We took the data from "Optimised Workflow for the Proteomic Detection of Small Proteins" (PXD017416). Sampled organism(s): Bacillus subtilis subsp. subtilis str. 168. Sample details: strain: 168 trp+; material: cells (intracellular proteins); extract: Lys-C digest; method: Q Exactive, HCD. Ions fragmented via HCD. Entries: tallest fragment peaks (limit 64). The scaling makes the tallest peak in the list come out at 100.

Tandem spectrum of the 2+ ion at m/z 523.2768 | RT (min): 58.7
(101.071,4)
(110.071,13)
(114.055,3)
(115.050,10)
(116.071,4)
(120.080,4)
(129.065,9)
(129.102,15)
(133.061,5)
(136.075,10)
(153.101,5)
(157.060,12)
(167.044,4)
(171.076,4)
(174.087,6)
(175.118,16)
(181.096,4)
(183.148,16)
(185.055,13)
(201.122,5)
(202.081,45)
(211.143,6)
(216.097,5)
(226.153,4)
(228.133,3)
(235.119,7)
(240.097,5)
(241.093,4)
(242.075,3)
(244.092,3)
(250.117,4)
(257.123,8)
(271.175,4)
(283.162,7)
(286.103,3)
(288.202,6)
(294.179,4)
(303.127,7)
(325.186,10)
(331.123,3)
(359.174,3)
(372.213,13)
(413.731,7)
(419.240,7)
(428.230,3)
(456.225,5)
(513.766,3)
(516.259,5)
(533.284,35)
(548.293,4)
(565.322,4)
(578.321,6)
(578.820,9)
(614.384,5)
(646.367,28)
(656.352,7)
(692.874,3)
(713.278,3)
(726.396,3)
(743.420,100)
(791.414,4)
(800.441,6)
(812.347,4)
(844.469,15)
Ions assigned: 175.12 = y_1 +R; 288.20 = y_2 +I; 419.24 = y_3 +M; 533.28 = y_4 +N; 646.37 = y_5 +I; 743.42 = y_6 +P; 372.21 = y_6 2+; 844.47 = y_7 +T; 202.08 = b_2 +SN; 303.13 = b_3 +T; 271.18 = y_2-NH3; 516.26 = y_4-NH3; 726.40 = y_6-NH3; 413.73 = y_7-H2O 2+; 185.06 = b_2-NH3; 286.10 = b_3-NH3; 174.09 = a_2; 183.15 = int PI-CO; 211.14 = int PI; 216.10 = int NT; 228.13 = int IN; 325.19 = int PIN; 359.17 = int INM; 456.23 = int PINM
Shortlist:
  SNTPINMIR (prob. 99%)
Modified residues: none | Elemental formula: C43H76N14O14S | Theoretical neutral mass: 1044.5386 Da | Error: +0.4 ppm | Bonds covered: 7 of 8 | From protein: Small ribosomal subunit protein uS5 (rpsE, P21467) | Residues: 130-138 | Taxon: Bacillus subtilis | Precursor neutral mass: 1044.539 Da | Termini: one end was not made by the enzyme